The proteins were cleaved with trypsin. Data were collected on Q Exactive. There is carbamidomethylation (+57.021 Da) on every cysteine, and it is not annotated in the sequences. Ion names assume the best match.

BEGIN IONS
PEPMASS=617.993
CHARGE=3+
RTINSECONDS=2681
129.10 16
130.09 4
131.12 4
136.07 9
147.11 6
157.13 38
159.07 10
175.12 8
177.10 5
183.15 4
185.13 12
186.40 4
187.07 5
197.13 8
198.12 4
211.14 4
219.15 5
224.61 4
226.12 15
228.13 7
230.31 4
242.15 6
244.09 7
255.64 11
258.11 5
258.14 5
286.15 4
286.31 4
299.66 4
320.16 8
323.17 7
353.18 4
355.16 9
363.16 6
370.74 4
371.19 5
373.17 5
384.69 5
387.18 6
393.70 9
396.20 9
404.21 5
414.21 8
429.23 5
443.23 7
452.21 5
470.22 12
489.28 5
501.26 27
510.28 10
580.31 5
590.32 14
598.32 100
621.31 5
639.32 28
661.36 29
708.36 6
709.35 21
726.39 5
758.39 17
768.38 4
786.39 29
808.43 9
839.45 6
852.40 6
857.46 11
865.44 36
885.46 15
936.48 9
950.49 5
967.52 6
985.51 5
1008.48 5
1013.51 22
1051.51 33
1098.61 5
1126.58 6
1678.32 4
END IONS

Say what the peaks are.
y1 147.11
y3 404.21
y4 501.26
y5 598.32
y5^2 299.66
y7 839.45
y8 967.52
b2 286.15
b3 414.21
b5 639.32
b5^2 320.16
b6 786.39
b6^2 393.70
b7 885.46
b7^2 443.23
b8 1013.51
b9 1126.58
y1-18 129.10
y1-17 130.09
y2-18 258.14
y3-17 387.18
y5-18 580.31
y6-18 708.36
y6-17 709.35
y8-17 950.49
b3-18 396.20
b5-18 621.31
b6-18 768.38
b6-18^2 384.69
a6 758.39
a7 857.46
a8 985.51
int(QP-28) 198.12
int(QP) 226.12
int(VQ) 228.13
int(QI) 242.15
int(QE) 258.11
int(QPP) 323.17
int(PQE) 355.16
int(PPQE) 452.21
int(RQPQ) 510.28

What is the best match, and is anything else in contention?
ERQPQFVQIQPPQEK [very high]

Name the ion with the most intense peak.
mz=598.32; ion=y5; description=the last 5 residues (PPQEK), charge 1+

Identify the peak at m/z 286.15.
That's b2 at m/z 286.15, in other words the first 2 residues (ER), charge 1+.